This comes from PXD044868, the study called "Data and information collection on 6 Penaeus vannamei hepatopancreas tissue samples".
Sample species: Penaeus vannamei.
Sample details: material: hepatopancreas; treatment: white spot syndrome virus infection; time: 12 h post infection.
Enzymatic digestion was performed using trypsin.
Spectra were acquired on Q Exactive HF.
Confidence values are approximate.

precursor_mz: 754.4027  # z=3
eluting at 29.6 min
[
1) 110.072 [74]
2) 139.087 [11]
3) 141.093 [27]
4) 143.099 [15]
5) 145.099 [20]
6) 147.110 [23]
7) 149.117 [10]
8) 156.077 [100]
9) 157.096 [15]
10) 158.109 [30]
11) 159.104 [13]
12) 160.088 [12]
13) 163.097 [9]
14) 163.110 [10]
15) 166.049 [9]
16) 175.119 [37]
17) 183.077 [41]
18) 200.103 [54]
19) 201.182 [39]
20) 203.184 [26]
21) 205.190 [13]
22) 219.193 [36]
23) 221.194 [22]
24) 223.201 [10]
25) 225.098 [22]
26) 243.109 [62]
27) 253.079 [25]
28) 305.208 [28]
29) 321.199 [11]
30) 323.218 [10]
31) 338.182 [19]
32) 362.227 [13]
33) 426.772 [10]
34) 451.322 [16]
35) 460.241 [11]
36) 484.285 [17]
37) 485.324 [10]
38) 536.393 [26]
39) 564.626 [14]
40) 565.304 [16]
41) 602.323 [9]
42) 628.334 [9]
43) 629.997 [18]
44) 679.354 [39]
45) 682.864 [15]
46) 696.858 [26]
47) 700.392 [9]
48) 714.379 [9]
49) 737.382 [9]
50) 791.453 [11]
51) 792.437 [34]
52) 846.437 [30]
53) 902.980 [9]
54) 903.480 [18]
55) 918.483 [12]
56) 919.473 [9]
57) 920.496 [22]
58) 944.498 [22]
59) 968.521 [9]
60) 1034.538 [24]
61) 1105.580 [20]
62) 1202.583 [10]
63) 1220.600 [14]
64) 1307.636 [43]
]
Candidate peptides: {"(itraq8)-K(itraq8)DDQC(cam)HLGELTISH": "99%"}
PTMs: an iTRAQ 8-plex tag on the N-terminus, an iTRAQ 8-plex tag on K1 and carbamidomethylation on C5
Error: +5.8 ppm
Cleavages seen: 8 of 13
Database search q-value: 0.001
Residues the ladder does not order: K1-D2, Q4-C5, L7-E9, T11-I12
Marked peaks: 110.072 -> imm H; 156.077 -> y(1); 225.098 -> y(2)-H2O; 243.109 -> y(2); 338.182 -> y(3)-H2O; 426.772 -> b(2)(2+); 484.285 -> b(3)(2+); 628.334 -> b(5)(2+); 696.858 -> b(6)(2+); 846.437 -> b(9)(2+); 902.980 -> b(10)(2+); 903.480 -> b(10)(2+)+i; 944.498 -> b(11)-H2O(2+)